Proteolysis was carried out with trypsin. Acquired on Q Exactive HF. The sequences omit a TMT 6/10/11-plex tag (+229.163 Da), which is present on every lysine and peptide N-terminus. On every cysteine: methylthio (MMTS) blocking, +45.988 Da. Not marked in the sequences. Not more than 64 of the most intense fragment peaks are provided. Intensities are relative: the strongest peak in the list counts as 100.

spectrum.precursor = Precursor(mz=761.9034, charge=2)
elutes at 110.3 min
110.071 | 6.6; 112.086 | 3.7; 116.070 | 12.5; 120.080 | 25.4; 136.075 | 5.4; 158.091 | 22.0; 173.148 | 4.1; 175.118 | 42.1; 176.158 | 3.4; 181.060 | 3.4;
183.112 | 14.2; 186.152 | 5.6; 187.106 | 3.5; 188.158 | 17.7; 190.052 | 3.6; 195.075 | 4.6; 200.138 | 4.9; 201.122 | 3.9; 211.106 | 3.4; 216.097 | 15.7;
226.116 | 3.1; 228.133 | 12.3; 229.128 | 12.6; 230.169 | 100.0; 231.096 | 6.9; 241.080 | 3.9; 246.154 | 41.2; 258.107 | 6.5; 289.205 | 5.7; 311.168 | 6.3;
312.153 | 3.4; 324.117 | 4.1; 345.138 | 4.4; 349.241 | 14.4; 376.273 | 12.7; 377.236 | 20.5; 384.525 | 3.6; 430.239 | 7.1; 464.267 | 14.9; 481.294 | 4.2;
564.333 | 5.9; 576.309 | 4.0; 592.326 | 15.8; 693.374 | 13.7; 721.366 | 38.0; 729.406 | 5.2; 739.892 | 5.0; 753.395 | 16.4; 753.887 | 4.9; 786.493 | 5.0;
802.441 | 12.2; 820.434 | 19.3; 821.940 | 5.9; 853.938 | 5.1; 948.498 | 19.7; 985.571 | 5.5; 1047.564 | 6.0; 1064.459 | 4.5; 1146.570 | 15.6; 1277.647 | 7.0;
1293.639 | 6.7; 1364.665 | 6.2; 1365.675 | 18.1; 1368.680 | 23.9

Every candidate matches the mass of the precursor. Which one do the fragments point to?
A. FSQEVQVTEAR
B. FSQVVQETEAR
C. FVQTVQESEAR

FSQEVQVTEAR, labeled A.

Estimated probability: 0.99
Assignments:
mz,ion
175.118,y1
246.154,y2
802.441,y7
1146.570,y10
377.236,b1
464.267,b2
592.326,b3
721.366,b4
820.434,b5
948.498,b6
1047.564,b7
1277.647,b9
158.091,y1-NH3
229.128,y2-NH3
349.241,a1
564.333,a3
693.374,a4
753.395,p-NH3++
183.112,internal VT-H2O
200.138,internal VQ-CO
201.122,internal VT
216.097,internal SQ
228.133,internal VQ
231.096,internal TE
258.107,internal QE
345.138,internal SQE
112.086,R-NH3 immonium
120.080,F immonium
230.169,cleaved tag